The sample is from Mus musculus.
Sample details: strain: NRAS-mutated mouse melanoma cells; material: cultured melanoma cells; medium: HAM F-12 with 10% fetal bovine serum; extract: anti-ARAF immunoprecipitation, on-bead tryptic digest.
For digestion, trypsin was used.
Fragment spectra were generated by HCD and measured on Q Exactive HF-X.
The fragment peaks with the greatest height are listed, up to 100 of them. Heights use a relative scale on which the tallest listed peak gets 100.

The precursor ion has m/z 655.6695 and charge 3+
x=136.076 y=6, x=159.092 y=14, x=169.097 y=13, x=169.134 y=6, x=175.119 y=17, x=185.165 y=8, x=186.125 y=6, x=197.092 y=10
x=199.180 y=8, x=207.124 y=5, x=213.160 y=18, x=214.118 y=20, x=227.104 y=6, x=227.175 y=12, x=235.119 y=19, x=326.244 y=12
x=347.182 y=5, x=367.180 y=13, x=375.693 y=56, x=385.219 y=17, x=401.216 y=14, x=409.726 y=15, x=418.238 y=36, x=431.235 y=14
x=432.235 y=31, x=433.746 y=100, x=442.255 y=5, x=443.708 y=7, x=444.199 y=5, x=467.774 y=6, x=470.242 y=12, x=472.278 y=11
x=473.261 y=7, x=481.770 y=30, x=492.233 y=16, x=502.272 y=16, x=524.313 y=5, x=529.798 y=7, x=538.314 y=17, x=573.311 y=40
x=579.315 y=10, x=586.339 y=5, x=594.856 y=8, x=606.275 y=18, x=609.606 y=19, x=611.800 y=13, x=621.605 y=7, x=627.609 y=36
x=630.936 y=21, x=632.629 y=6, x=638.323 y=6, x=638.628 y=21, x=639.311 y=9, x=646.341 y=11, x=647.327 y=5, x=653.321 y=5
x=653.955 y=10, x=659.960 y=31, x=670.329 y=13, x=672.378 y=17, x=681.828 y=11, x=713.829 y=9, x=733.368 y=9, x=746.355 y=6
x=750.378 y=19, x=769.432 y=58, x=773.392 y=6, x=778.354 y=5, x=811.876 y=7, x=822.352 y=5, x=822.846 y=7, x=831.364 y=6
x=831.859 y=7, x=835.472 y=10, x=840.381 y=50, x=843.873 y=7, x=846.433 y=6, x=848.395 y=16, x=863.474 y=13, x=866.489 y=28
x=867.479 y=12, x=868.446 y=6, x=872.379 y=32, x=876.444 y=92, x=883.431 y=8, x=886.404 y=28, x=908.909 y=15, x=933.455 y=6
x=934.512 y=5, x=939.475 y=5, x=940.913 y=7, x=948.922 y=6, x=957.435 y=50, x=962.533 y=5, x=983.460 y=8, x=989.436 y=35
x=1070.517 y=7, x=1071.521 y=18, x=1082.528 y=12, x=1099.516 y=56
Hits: {"VNPFRPGDSEPPVAAGAQR": "99%"}
Modified residues: none
Share of listed intensity explained: 32%
Backbone bonds with an ion: 8 of 18
Protein match: Zyxin (Zyx, Q62523)
Location: 36-54
Observed mass: 1963.987 Da
Order not shown by the fragments: V1-N2, P3-E10, G16-Q18
Annotated peaks:
175.119: y1
431.235: y4
502.272: y5
573.311: y6
672.378: y7
769.432: y8
385.219: y8++
866.489: y9
433.746: y9++
876.444: y17++
214.118: b2
1099.516: b10
197.092: b2-NH3
186.125: a2
1071.521: a10
670.329: int. PFRPGD